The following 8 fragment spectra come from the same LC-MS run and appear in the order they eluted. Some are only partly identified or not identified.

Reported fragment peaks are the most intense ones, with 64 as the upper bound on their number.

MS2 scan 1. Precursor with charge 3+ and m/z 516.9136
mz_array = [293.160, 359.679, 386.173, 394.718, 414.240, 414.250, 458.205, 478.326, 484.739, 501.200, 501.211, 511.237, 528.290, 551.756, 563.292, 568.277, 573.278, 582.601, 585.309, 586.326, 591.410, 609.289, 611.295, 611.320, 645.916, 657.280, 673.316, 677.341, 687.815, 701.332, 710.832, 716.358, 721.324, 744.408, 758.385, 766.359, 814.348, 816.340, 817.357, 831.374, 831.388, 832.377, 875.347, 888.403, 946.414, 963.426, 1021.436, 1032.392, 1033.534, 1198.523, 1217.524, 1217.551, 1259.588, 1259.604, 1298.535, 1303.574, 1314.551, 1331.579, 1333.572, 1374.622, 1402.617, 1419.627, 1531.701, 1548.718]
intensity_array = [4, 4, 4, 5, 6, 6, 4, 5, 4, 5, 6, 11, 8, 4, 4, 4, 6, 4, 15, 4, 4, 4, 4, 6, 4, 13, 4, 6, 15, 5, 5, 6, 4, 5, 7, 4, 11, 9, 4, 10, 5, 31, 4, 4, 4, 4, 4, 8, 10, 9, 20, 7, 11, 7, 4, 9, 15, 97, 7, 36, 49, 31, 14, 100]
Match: RGTVNGMDDRN[Deamidated]NAK
Conf.: 0.50
Runners-up: RGTVNGMDDRNN[Deamidated]AK 0.45
Peak annotations (first sequence):
mz,ion
293.160,b6^2
359.679,y6^2
414.250,b4
511.237,parent-NH3^3
528.290,b5
551.756,b10^2
568.277,b6-NH3
585.309,b6
657.280,b12-H2O^2
687.815,y13-H2O^2
701.332,y6-NH3
716.358,b7
814.348,b8-NH3
816.340,y7-NH3
831.374,b8
946.414,b9
1021.436,y9
1217.524,b11
1314.551,b12-NH3
1331.579,b12
1374.622,y13-H2O
1402.617,b13
1548.718,parent

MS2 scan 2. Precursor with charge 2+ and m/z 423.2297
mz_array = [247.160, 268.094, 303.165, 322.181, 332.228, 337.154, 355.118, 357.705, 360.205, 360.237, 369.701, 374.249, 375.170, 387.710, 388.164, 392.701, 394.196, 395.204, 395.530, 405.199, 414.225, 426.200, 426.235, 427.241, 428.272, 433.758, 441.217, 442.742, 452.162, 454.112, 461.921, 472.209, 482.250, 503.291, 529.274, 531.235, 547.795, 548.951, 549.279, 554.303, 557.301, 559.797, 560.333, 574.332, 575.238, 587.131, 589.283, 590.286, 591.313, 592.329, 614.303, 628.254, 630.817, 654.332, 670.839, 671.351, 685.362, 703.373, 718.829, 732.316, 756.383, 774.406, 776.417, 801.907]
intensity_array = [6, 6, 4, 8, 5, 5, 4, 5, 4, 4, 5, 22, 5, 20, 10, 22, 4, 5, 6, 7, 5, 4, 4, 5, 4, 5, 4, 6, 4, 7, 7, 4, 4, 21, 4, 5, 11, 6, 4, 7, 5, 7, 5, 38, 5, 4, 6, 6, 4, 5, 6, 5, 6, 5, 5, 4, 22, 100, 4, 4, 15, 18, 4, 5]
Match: AAEAEAKR
Conf.: 0.99
Chemical formula: C34H60N12O13
Error: +5.4 ppm
Peak annotations:
mz,ion
374.249,y3
387.710,y7^2
414.225,parent-H2O^2
472.209,b5
503.291,y4
557.301,y5-NH3
574.332,y5
685.362,y6-H2O
703.373,y6
774.406,y7

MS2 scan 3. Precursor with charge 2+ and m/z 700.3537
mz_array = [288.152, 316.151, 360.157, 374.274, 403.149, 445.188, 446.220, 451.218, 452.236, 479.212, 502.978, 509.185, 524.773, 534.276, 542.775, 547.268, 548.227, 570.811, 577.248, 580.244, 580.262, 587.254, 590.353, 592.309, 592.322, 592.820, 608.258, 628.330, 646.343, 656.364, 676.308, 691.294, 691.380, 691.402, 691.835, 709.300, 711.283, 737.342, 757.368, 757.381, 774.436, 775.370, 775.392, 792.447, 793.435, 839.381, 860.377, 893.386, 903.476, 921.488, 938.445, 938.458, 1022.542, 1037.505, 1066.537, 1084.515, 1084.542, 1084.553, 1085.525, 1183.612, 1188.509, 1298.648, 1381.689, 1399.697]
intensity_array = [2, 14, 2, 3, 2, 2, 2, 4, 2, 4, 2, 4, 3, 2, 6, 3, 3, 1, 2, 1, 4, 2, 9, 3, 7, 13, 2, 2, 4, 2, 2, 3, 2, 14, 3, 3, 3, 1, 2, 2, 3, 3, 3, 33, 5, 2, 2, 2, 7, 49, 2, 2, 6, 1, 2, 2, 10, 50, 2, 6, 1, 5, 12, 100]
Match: TDVYETTTDKVK
Conf.: 0.99
Chemical formula: C60H98N14O24
Error: +3.6 ppm
Peak annotations:
mz,ion
288.152,a3
316.151,b3
374.274,y3
451.218,a4
452.236,y8-H2O^2
479.212,b4
534.276,y9-NH3^2
542.775,y9^2
580.262,a5
590.353,y5
592.309,y10^2
608.258,b5
691.294,b6-H2O
691.402,y6
691.835,parent-NH3^2
709.300,b6
774.436,y7-H2O
792.447,y7
893.386,b8-H2O
903.476,y8-H2O
921.488,y8
1066.537,y9-H2O
1084.553,y9
1183.612,y10
1298.648,y11
1399.697,parent

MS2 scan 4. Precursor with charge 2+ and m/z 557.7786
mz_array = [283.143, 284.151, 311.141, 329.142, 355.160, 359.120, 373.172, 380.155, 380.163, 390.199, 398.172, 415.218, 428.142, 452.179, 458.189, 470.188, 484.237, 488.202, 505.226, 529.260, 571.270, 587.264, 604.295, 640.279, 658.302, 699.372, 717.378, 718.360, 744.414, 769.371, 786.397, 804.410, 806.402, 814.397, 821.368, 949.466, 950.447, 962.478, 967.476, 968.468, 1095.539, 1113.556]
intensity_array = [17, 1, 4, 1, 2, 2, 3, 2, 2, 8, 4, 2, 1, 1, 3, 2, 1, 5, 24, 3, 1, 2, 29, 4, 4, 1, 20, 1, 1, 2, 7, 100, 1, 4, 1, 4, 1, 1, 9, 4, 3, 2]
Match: FYSLVDNEK
Conf.: 0.99
Chemical formula: C51H75N11O17
Error: +7.5 ppm
Peak annotations:
mz,ion
283.143,a2
311.141,b2
359.120,int(DNE)
373.172,y3-NH3
380.163,b3-H2O
390.199,y3
398.172,b3
415.218,int(SLVD)
458.189,int(VDNE)
484.237,y8^2
488.202,y4-NH3
505.226,y4
587.264,y5-NH3
604.295,y5
699.372,y6-H2O
717.378,y6
786.397,y7-H2O
804.410,y7
949.466,y8-H2O
950.447,y8-NH3
967.476,y8

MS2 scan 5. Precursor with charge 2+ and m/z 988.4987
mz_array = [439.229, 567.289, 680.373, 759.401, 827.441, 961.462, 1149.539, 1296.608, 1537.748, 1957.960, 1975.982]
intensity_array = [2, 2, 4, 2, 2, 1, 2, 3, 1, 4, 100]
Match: PANGVQIFSTSDGNNVEVK
Conf.: 0.90
Chemical formula: C84H134N24O31
Error: +9.2 ppm
Peak annotations:
mz,ion
439.229,b5
567.289,b6
680.373,b7
759.401,y7
827.441,b8
961.462,y9
1149.539,y11
1296.608,y12
1537.748,y14
1975.982,parent

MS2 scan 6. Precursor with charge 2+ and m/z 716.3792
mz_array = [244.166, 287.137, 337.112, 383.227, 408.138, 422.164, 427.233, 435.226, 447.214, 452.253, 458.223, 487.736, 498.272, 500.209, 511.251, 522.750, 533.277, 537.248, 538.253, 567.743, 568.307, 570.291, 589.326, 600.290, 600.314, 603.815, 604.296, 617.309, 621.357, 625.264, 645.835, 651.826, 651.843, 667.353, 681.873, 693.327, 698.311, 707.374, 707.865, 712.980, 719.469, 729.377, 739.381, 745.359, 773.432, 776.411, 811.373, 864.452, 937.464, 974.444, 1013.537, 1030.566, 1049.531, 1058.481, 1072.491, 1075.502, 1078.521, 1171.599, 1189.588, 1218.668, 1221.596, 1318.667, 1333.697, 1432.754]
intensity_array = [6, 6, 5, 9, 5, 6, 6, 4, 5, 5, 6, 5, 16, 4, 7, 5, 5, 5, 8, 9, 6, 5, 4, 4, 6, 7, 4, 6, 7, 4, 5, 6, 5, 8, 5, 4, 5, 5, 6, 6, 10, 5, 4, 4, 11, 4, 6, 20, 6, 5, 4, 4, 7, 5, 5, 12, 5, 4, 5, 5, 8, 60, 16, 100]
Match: IPTANAGADYTIPK
Conf.: 0.99
Chemical formula: C64H102N16O21
Error: +2.3 ppm
Peak annotations:
mz,ion
244.166,y2
287.137,int(TAN)
383.227,b4
568.307,b6
621.357,y5
707.374,parent-H2O^2
707.865,parent-NH3^2
864.452,y8
974.444,b10
1049.531,y10
1058.481,b11-NH3
1075.502,b11
1221.596,y12
1318.667,y13

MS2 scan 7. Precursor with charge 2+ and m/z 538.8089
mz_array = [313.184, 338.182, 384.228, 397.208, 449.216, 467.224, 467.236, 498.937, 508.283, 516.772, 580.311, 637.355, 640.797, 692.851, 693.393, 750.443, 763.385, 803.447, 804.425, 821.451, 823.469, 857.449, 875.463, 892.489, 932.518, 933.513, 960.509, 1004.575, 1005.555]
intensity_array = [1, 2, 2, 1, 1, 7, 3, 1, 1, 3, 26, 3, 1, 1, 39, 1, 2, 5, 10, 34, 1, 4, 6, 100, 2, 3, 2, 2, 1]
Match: AIAQLLQ[Deamidated]YR
Conf.: 0.99
Chemical formula: C49H81N13O14
Error: +0.6 ppm
Peak annotations:
mz,ion
313.184,int(IAQ)
338.182,y2
384.228,b4
449.216,y3-H2O
467.224,y3
580.311,y4
693.393,y5
804.425,y6-NH3
821.451,y6
875.463,y7-NH3
892.489,y7

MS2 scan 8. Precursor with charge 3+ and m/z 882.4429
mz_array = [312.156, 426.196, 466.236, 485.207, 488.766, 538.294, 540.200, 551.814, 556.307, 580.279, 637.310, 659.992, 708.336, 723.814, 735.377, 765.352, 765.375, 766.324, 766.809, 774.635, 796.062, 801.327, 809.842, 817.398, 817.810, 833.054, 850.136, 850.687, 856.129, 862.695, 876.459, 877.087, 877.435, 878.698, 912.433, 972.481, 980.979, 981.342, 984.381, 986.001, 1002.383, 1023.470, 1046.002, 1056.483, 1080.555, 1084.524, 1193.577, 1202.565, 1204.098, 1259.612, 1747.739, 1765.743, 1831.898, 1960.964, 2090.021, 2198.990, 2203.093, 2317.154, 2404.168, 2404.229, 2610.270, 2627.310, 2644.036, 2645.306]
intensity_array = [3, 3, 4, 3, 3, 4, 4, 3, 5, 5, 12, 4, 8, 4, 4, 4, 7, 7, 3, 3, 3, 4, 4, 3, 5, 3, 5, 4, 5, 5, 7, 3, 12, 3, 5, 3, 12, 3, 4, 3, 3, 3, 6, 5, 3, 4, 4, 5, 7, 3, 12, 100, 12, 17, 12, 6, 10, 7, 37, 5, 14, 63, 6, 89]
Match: QISNLQ[Deamidated]Q[Deamidated]SISDAEQRGENALKDAK
Conf.: 0.70
Runners-up: QISNLQ[Deamidated]QSISDAEQ[Deamidated]RGENALKDAK 0.10; QISNLQQ[Deamidated]SISDAEQRGENALKDAK at M+1 0.05
Peak annotations (first sequence):
mz,ion
312.156,b3-NH3
426.196,b4-NH3
538.294,b5-H2O
556.307,b5
972.481,y18-NH3^2
980.979,y18^2
1084.524,b10-NH3
1193.577,y22-H2O^2
1202.565,y22^2
1831.898,y17
1960.964,y18
2090.021,y19
2203.093,y20
2317.154,y21
2404.168,y22
2645.306,parent

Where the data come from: Species: Chryseobacterium nematophagum. Experimental condition: material: culture supernatant (secreted proteins); genotype: wild type; time: overnight culture; extract: TCA precipitation. Digest: trypsin. The mass spectrometer used for acquisition was timsTOF HT.